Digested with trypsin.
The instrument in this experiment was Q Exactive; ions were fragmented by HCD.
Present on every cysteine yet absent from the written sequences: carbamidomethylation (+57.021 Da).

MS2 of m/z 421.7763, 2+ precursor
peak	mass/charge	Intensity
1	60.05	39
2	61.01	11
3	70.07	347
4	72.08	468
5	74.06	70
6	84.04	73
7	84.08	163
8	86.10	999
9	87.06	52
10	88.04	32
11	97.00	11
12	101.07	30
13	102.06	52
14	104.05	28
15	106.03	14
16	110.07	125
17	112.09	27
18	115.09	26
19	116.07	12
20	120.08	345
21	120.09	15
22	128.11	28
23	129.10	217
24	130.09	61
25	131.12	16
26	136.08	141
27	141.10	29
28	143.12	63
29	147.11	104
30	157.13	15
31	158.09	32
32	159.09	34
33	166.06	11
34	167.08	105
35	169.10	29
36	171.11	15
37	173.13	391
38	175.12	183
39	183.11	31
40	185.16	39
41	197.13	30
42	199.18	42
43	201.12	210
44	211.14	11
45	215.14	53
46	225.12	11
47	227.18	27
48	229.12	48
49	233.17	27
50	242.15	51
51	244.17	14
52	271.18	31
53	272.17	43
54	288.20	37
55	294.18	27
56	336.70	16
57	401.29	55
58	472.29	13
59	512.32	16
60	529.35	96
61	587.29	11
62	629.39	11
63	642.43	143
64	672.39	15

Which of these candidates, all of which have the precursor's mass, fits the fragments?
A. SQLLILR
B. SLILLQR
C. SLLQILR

(C)

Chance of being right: 0.99
What each peak is: y1 +R at 175.12, y2 +L at 288.20, y3 +I at 401.29, y4 +Q at 529.35, y5 +L at 642.43, b2 +SL at 201.12, y1-NH3 at 158.09, y2-NH3 at 271.18, y4-NH3 at 512.32, b2-H2O at 183.11, a1 at 60.05, a2 at 173.13, internal-LL-CO at 199.18, internal-LL at 227.18, internal-LQ at 242.15, Imm-Q-NH3 at 84.04, Imm-L/I at 86.10, Imm-Q at 101.07, Imm-R-NH3 at 112.09